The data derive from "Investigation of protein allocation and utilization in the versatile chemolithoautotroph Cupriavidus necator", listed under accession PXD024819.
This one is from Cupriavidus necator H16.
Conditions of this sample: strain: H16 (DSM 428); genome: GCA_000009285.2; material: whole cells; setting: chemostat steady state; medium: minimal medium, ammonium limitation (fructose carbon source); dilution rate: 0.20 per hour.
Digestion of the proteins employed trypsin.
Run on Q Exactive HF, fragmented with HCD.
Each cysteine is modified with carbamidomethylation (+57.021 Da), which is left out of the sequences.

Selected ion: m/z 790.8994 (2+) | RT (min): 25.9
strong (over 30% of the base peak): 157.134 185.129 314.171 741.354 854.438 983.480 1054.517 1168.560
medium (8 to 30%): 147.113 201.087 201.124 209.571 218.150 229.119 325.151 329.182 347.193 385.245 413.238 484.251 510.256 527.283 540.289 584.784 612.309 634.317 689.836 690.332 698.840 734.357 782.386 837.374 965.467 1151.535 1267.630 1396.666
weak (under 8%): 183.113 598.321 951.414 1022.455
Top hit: LAEVNAELEQHEAK
Estimated probability: 0.99
PTMs: none; Bonds covered: 13 of 13; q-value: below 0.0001; Measured neutral mass: 1579.784 Da; Stretches of unproven order: none
What each peak is:
| m/z | ion |
|---|---|
| 147.11 | y1 |
| 218.15 | y2 |
| 347.19 | y3 |
| 484.25 | y4 |
| 612.31 | y5 |
| 741.35 | y6 |
| 854.44 | y7 |
| 983.48 | y8 |
| 1054.52 | y9 |
| 1168.56 | y10 |
| 584.78 | y10++ |
| 1267.63 | y11 |
| 634.32 | y11++ |
| 1396.67 | y12 |
| 698.84 | y12++ |
| 734.36 | y13++ |
| 185.13 | b2 |
| 314.17 | b3 |
| 413.24 | b4 |
| 527.28 | b5 |
| 598.32 | b6 |
| 201.12 | y2-NH3 |
| 329.18 | y3-H2O |
| 965.47 | y8-H2O |
| 1151.54 | y10-NH3 |
| 689.84 | y12-H2O++ |
| 690.33 | y12-NH3++ |
| 510.26 | b5-NH3 |
| 157.13 | a2 |
| 385.25 | a4 |
| 782.39 | precursor-NH3++ |
| 201.09 | int AE |
| 229.12 | int EV |